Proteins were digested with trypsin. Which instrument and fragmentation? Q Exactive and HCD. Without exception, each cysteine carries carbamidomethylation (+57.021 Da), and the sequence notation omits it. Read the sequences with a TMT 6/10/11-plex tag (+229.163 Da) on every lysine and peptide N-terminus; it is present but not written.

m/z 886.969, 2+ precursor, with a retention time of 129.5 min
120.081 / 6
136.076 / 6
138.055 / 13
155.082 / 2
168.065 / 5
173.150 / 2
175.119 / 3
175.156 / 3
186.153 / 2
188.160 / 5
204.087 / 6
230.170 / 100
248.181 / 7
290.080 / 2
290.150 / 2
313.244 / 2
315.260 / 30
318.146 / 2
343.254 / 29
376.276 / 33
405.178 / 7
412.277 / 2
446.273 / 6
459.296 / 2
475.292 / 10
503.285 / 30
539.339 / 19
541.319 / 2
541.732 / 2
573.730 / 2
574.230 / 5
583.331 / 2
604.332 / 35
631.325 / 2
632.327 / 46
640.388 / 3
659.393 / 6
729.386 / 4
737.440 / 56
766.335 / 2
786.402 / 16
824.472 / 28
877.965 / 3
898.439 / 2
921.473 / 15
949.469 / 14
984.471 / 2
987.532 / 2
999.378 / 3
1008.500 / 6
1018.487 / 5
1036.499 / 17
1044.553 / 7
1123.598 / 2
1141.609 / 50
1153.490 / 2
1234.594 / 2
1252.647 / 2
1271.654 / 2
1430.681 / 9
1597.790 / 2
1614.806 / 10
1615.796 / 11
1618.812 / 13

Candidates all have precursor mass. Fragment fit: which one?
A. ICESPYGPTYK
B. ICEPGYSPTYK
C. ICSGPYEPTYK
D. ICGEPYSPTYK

B, that is, ICEPGYSPTYK. For the b and y ions, the match counts are 11 for A, 17 for B, 9 for C and 13 for D.

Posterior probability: 0.99
What each peak is: 136.076 (Imm-Y) | 155.082 (internal PG) | 230.170 (tag ion) | 290.080 (internal CE) | 315.260 (a1) | 318.146 (internal PGY) | 343.254 (b1) | 376.276 (y1) | 405.178 (internal PGYS) | 475.292 (a2) | 503.285 (b2) | 539.339 (y2) | 604.332 (a3) | 632.327 (b3) | 640.388 (y3) | 729.386 (b4) | 737.440 (y4) | 786.402 (b5) | 824.472 (y5) | 877.965 (parent-H2O++) | 921.473 (a6) | 949.469 (b6) | 987.532 (y6) | 1008.500 (a7) | 1018.487 (b7-H2O) | 1036.499 (b7) | 1044.553 (y7) | 1123.598 (y8-H2O) | 1141.609 (y8) | 1234.594 (b9) | 1252.647 (y9-H2O) | 1430.681 (y10)